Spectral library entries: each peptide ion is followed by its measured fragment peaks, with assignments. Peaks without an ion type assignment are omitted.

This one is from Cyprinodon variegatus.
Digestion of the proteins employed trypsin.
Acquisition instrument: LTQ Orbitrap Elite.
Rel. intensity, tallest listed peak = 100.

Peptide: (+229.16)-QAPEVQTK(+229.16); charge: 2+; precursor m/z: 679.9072
230.170 100 intact tag
298.140 6 internal APE
326.172 7 internal PEV
330.234 35 a1
358.229 79 b1
376.276 18 y1
401.271 14 a2
429.266 37 b2
477.323 24 y2
588.352 6 y3-17
605.383 19 y3
627.365 9 a4
655.362 23 b4
704.451 15 y4
726.438 6 a5
754.431 9 b5
833.490 5 y5
882.485 9 b6
930.545 34 y6
1001.580 15 y7
1358.800 24 parent
Confidence: 0.99

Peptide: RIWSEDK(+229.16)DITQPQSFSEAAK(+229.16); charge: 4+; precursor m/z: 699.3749
120.081 17 Imm-F
226.119 11 internal QP
230.170 25 intact tag
376.276 28 y1
447.313 26 y2
518.349 24 y3
647.391 9 y4
734.425 16 y5
787.371 7 b6
1242.633 9 b8-17
1259.657 100 b8
1372.743 16 b9
1445.795 13 a10
1455.777 23 b10-18
1473.791 33 b10
1573.850 28 a11
1583.833 12 b11-18
1601.849 48 b11
1798.961 9 a13
1826.953 9 b13
Confidence: 0.99

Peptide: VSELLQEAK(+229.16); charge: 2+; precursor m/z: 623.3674
101.071 11 Imm-Q
102.055 41 Imm-E
159.113 16 a2
169.097 48 b2-18
187.108 25 b2
189.087 9 internal SE-28
199.071 20 internal SE-18
199.180 17 internal LL-28
215.139 22 internal EL-28
217.082 57 internal SE
227.176 10 internal LL
230.170 59 intact tag
242.149 11 internal LQ
243.135 16 internal EL
258.109 8 internal QE
298.140 97 b3-18
316.150 48 b3
330.166 43 internal SEL
343.706 9 y4-18^2+
376.276 65 y1
429.235 11 b4
447.312 100 y2
558.345 11 y3-18
576.356 83 y3
686.403 9 y4-18
687.389 61 y4-17
704.414 87 y4
817.498 45 y5
930.578 8 y6
Confidence: 0.99

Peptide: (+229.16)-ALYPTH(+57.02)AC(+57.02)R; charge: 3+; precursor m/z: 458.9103
110.071 42 Imm-H
136.076 29 Imm-Y
175.119 27 y1
230.170 100 intact tag
300.638 12 y4^2+
301.208 51 b1
406.187 24 y3
414.291 76 b2
577.353 34 b3
583.238 12 y4-17
600.265 15 y4
701.317 12 y5
798.365 22 y6
Confidence: 0.90

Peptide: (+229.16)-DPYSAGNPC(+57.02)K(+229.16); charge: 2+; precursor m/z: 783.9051
136.075 6 Imm-Y
230.170 100 intact tag
345.197 99 b1
348.155 10 internal PYS
376.275 37 y1
442.250 9 b2
536.307 11 y2
577.319 17 a3
605.313 12 b3
633.359 96 y3
664.350 6 a4
692.344 11 b4
735.385 8 a5
747.404 9 y4
763.382 6 b5
804.423 18 y5
820.406 16 b6
875.456 9 y6
906.445 11 a7
934.447 28 b7
962.487 20 y7
1222.603 23 y9
1566.790 21 parent
Confidence: 0.99